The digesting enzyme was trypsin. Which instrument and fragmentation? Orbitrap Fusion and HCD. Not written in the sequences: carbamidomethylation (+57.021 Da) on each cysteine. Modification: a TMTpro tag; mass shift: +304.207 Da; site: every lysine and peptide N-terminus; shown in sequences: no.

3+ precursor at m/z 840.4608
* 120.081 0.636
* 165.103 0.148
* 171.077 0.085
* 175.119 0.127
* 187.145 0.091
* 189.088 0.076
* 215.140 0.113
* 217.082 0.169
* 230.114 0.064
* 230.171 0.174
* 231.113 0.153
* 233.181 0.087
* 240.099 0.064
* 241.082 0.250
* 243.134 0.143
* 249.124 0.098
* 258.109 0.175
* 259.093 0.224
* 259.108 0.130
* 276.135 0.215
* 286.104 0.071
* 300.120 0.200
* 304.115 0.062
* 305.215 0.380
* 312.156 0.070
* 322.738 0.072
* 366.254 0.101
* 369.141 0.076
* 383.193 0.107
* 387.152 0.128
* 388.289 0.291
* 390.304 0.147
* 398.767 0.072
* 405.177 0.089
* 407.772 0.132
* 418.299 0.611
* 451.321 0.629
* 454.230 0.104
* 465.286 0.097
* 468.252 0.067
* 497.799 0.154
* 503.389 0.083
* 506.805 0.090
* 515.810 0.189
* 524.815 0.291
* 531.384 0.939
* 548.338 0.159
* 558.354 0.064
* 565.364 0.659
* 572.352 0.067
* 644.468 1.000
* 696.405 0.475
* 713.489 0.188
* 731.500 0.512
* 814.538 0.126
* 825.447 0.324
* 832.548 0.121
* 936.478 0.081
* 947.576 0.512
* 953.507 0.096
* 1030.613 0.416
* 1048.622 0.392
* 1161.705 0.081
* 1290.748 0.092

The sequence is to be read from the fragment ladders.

The precursor ion (m/z 840.4608, charge 3+) has a neutral mass of 2518.361 Da.

Reading the y ions from the C-terminus, with water plus a proton (19.018) as the start:
y1 451.321: +432.303 = K(+304.21)
y2 565.364: +114.043 = N
y3 696.405: +131.041 = M
y4 825.447: +129.042 = E
y5 953.507: +128.060 = Q
From: last y ion; to: whole peptide (MH+); difference: 1565.86 = a stretch of undetermined residues

With a proton (1.007) as the starting point, the b ladder from the N-terminus reads:
b1 418.299: +417.292 = L/I with the terminal +304.21
b2 531.384: +113.085 = L/I
b3 644.468: +113.084 = L/I
b4 731.500: +87.032 = S
b5 832.548: +101.048 = T
b6 947.576: +115.028 = D
b7 1048.622: +101.046 = T
b8 1161.705: +113.083 = L/I
b9 1290.748: +129.043 = E

From b 1290.748, y 953.507 and the neutral mass: 276.12 = a gap that fits E + F (order open)

From these steps alone: LLLSTDTLE<gap 276.12>QEMNK. Read L as L or I.

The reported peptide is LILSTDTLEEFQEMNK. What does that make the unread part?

Gap 276.12 -> EF (276.111)
Its calculated mass is 2518.349 Da, and the precursor gives 2518.361.

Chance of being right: 99%
Peaks accounted for: 120.081: imm F | 171.077: internal ST-H2O | 187.145: internal TL-CO | 189.088: internal ST | 215.140: internal TL | 217.082: internal TD | 230.114: internal QE-CO | 240.099: internal QE-H2O | 241.082: internal EE-H2O | 243.134: internal LE | 258.109: internal QE | 259.093: internal EE | 276.135: internal FQ | 286.104: internal STD-H2O | 304.115: internal STD | 305.215: cleaved tag | 390.304: a1 | 405.177: internal EFQ | 418.299: b1 | 451.321: y1 | 468.252: y5-H2O²⁺ | 503.389: a2 | 531.384: b2 | 548.338: y2-NH3 | 565.364: y2 | 644.468: b3 | 696.405: y3 | 713.489: b4-H2O | 731.500: b4 | 814.538: b5-H2O | 825.447: y4 | 832.548: b5 | 936.478: y5-NH3 | 947.576: b6 | 953.507: y5 | 1030.613: b7-H2O | 1048.622: b7 | 1161.705: b8 | 1290.748: b9